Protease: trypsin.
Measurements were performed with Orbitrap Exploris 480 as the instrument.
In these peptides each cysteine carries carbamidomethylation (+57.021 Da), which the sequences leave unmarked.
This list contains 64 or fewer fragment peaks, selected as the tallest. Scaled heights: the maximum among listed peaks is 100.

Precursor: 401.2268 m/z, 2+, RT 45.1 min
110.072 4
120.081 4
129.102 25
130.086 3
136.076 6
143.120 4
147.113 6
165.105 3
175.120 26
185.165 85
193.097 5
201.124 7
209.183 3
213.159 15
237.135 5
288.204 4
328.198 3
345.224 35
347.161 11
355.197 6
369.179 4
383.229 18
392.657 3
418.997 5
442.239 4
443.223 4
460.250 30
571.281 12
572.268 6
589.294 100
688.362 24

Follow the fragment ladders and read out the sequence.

The precursor m/z of 401.2268 at charge 2+ translates to a neutral mass of 800.439 Da.

The y series goes from the C-terminus, and its starting value is water plus a proton (19.018):
y1 175.120: +156.102 = R
y2 288.204: +113.084 = L/I
y3 345.224: +57.020 = G
y4 460.250: +115.026 = D
y5 589.294: +129.044 = E
y6 688.362: +99.068 = V
Whole peptide (MH+) minus the last y ion: 113.08 = L/I

The peptide assignment is LVEDGIR, for which the calculated mass is 800.439 Da. The masses do not tell L from I, so that choice is not read from the ladders.

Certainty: 99%
Labelled peaks: y1 = 175.120; a2 = 185.165; b2 = 213.159; y2 = 288.204; y3-NH3 = 328.198; y3 = 345.224; y4-H2O = 442.239; y4-NH3 = 443.223; y4 = 460.250; y5-H2O = 571.281; y5-NH3 = 572.268; y5 = 589.294; y6 = 688.362